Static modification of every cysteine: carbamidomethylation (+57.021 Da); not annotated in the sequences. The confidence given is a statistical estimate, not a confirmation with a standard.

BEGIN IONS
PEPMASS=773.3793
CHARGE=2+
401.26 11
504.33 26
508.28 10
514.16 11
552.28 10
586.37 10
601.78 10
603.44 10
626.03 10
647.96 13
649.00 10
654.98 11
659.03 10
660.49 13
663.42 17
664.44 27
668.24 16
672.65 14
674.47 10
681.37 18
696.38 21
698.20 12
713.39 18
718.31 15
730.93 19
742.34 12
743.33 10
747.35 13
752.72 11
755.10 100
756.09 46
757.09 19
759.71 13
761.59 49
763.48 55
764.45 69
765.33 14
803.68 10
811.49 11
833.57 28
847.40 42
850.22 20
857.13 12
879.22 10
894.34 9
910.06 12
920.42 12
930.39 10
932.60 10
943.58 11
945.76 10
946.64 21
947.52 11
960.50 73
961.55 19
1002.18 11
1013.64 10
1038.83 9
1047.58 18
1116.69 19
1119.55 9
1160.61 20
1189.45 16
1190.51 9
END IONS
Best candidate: NSNNGVLEDVELSR
Probability: 99%
Alternative assignments: none found
PTMs: none
Theoretical neutral mass: 1544.7431 Da
Share of listed intensity explained: 26%
Bond coverage: 6 of 13
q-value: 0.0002
Neutral mass: 1544.744 Da
Assigned peaks: 960.50 y8, 764.45 precursor-H2O^2, 847.40 y7, 504.33 y4, 1116.69 y10, 961.55 y8 iso1, 681.37 b7-H2O, 718.31 y6, 943.58 b9 or y8-NH3, 586.37 b6 or y5-NH3, 603.44 y5

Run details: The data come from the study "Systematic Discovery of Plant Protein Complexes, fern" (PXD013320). The sample comes from Ceratopteris richardii. Recorded for this sample: run type: fraction series; material: frond extract; extract: native extract, size exclusion chromatography. The sample was digested using trypsin. What were the spectra measured on? Orbitrap Fusion. The fragment scans are low resolution (about ±0.5 m/z).